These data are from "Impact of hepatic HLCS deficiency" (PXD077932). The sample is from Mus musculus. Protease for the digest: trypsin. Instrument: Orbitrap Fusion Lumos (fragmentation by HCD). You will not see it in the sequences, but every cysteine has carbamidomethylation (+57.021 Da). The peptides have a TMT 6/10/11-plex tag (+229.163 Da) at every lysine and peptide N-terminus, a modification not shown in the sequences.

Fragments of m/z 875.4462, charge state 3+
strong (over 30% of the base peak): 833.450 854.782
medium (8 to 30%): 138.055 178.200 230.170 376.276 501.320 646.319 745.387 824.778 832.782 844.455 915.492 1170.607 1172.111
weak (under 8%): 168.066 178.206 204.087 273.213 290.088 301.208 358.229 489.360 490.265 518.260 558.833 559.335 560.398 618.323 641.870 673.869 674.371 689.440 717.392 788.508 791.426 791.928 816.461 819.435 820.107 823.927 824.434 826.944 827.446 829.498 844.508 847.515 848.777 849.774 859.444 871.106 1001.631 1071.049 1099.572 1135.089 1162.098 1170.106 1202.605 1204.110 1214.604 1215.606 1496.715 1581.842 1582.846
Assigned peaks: 230.17 is whole tag, 273.21 is a(1), 301.21 is b(1), 358.23 is b(2), 376.28 is y(1), 489.36 is y(2), 490.27 is a(3), 501.32 is y(7)++, 518.26 is b(3), 558.83 is y(8)++, 559.34 is y(8)++ M+1, 560.40 is y(3), 618.32 is a(4), 646.32 is b(4), 689.44 is y(4), 717.39 is a(5), 745.39 is b(5), 788.51 is y(5), 816.46 is a(6), 844.46 is b(6), 915.49 is b(7), 1001.63 is y(7), 1099.57 is b(9), 1214.60 is b(10), 1215.61 is b(10) M+1
Assignment: AGCQVVAPSDM(+15.99)M(+15.99)DGRVEAIK
How sure: secure, 99%
Modified residues: oxidation on M11 and oxidation on M12
Precursor error: -0.2 ppm
Taxon: Mus musculus
Stretches of unproven order: P8-S9, G14-R15